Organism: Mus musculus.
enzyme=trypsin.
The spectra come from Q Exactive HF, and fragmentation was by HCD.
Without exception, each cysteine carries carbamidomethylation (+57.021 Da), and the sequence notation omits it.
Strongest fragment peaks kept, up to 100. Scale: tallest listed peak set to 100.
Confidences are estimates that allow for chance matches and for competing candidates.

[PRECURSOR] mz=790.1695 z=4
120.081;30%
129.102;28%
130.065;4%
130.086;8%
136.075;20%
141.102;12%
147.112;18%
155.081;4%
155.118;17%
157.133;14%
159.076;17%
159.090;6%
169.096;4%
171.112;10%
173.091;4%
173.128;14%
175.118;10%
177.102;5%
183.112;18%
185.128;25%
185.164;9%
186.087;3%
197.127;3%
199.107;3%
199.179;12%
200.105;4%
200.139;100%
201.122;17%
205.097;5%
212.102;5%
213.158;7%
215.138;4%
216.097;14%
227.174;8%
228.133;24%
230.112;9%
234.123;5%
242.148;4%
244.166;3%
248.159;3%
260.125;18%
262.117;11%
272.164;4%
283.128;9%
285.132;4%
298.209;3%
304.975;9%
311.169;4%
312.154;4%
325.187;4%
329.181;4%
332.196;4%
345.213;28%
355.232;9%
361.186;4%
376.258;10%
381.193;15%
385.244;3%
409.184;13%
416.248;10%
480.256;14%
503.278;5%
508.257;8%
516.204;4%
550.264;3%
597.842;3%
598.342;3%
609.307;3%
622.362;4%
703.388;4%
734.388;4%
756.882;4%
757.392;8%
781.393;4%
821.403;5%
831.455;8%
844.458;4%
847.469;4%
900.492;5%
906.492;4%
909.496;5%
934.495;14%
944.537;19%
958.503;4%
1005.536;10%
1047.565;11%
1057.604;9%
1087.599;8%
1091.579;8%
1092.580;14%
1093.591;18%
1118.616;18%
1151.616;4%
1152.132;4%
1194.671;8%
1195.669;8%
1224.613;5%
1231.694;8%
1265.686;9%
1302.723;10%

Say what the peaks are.
y1-H2O (129.10) | y1-NH3 (130.09) | y1 (147.11) | a2 (200.14) | b2 (228.13) | y2 (248.16) | b3-H2O (311.17) | b3-NH3 (312.15) | b3 (329.18) | y3 (345.21) | ILQ internal (355.23) | y4 (416.25) | y5 (503.28) | y11^2 (597.84) | y11^2+i (598.34) | y7 (703.39) | y8 (831.46) | y9 (944.54) | y20^2 (1087.60) | y21^2 (1151.62) | y11 (1194.67) | y11+i (1195.67) | y23^2 (1265.69)

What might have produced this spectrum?
NITNNADIQQINRPSNVAHILQSLSAPTK
Chance of being right: 99%

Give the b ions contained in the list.
b2 and b3.

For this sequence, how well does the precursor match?
m/z (calc) = 790.1733; error = -4.8 ppm.

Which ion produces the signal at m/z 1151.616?
m/z 1151.616 is y21^2: the last 21 residues (QQINRPSNVAHILQSLSAPTK), charge 2+.